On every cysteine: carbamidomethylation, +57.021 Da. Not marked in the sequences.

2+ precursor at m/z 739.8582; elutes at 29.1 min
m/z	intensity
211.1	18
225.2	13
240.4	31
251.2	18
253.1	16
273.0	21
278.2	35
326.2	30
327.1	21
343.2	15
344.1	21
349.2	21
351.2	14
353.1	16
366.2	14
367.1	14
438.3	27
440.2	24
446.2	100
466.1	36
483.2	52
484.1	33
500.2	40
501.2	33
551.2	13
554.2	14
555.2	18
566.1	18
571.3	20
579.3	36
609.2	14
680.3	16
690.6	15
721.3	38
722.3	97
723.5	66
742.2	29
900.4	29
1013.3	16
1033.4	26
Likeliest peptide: VNDHLYYQPAMK (99%)
Mods: none; Chemical formula: C67H99N17O19S; Monoisotopic mass: 1477.7024 Da; Precursor mass error: -0.4 ppm; Bonds covered: 7 of 11; Protein's organism: Bacillus subtilis
Ion assignments:
211.1	18	?
225.2	13	?
240.4	31	?
251.2	18	?
253.1	16	?
273.0	21	?
278.2	35	y2
326.2	30	?
327.1	21	?
343.2	15	?
344.1	21	?
349.2	21	y3
351.2	14	?
353.1	16	?
366.2	14	?
367.1	14	?
438.3	27	a4
440.2	24	?
446.2	100	y4
466.1	36	b4
483.2	52	?
484.1	33	?
500.2	40	?
501.2	33	?
551.2	13	a5
554.2	14	?
555.2	18	?
566.1	18	?
571.3	20	?
579.3	36	b5
609.2	14	?
680.3	16	?
690.6	15	y11(2+)
721.3	38	?
722.3	97	?
723.5	66	?
742.2	29	b6
900.4	29	y7
1013.3	16	y8
1033.4	26	b8

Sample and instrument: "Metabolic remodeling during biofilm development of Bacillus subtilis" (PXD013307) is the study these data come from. Sample organism: Bacillus subtilis subsp. subtilis NCIB 3610 = ATCC 6051 = DSM 10. Sample conditions: strain: NCIB 3610; material: pellicle biofilm cells; time: 32 h. Proteins were proteolysed with trypsin. Precursors were fragmented using HCD. The fragment scans are low resolution (about ±0.5 m/z).